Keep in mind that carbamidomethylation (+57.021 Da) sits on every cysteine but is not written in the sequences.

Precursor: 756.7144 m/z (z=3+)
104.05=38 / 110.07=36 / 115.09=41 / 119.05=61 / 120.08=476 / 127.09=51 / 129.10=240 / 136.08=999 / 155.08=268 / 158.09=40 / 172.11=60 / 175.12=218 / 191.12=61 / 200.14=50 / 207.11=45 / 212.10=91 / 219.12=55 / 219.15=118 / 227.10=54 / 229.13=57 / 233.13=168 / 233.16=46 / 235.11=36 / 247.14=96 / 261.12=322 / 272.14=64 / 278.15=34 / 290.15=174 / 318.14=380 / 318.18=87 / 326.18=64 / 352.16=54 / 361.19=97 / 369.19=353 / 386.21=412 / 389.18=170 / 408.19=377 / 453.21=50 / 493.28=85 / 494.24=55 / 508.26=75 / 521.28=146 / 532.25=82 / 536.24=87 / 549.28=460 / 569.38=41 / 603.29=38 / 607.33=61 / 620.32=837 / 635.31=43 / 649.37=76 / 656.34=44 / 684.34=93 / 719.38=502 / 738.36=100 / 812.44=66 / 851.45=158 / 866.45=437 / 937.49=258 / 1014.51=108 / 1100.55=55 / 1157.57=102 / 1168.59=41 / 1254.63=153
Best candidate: MAKPYFIYPGYAFVAYPNR, 0.99
Modifications: none; Molecular formula: C112H154N24O25S; Mass error: -1.1 ppm; Share of listed intensity explained: 83%; Source protein: Saccharopine dehydrogenase [NADP(+), L-glutamate-forming] (NCU03748, F5HDY3); Residues: 207-225; Residues whose order the peaks leave open: M1-F6, P17-N18
Peaks accounted for:
104.05=38 "imm M" / 110.07=36 "n/a" / 115.09=41 "n/a" / 119.05=61 "n/a" / 120.08=476 "imm F" / 127.09=51 "PG-CO internal" / 129.10=240 "n/a" / 136.08=999 "imm Y" / 155.08=268 "PG internal" / 158.09=40 "y1-NH3" / 172.11=60 "n/a" / 175.12=218 "y1" / 191.12=61 "AF-CO internal" / 200.14=50 "AK internal" / 207.11=45 "YA-CO internal" / 212.10=91 "PN internal" / 219.12=55 "AF internal" / 219.15=118 "FV-CO internal" / 227.10=54 "n/a" / 229.13=57 "n/a" / 233.13=168 "PY-CO internal" / 233.16=46 "n/a" / 235.11=36 "YA internal" / 247.14=96 "FV internal" / 261.12=322 "PY internal" / 272.14=64 "y2-NH3" / 278.15=34 "n/a" / 290.15=174 "n/a" / 318.14=380 "YPG internal" / 318.18=87 "AFV internal" / 326.18=64 "n/a" / 352.16=54 "n/a" / 361.19=97 "n/a" / 369.19=353 "y3-NH3" / 386.21=412 "y3" / 389.18=170 "PGYA internal" / 408.19=377 "PYF internal" / 453.21=50 "n/a" / 493.28=85 "n/a" / 494.24=55 "n/a" / 508.26=75 "n/a" / 521.28=146 "PYFI internal" / 532.25=82 "y4-NH3" / 536.24=87 "n/a" / 549.28=460 "y4" / 569.38=41 "n/a" / 603.29=38 "y5-NH3" / 607.33=61 "n/a" / 620.32=837 "y5" / 635.31=43 "n/a" / 649.37=76 "n/a" / 656.34=44 "n/a" / 684.34=93 "PYFIY internal" / 719.38=502 "y6" / 738.36=100 "b6" / 812.44=66 "n/a" / 851.45=158 "b7" / 866.45=437 "y7" / 937.49=258 "y8" / 1014.51=108 "b8" / 1100.55=55 "y9" / 1157.57=102 "y10" / 1168.59=41 "b10" / 1254.63=153 "y11"

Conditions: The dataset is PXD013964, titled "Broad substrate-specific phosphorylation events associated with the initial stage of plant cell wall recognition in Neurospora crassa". organism=Neurospora crassa. Sample details: strain: FGSC 2489; genotype: wild type; medium: Vogel's salts, pre-grown on 2% sucrose; treatment: D-galacturonic acid + L-rhamnose; dose: 1 mM each; time: 2 minute. The sample was digested using trypsin. MS/MS acquired on Q Exactive.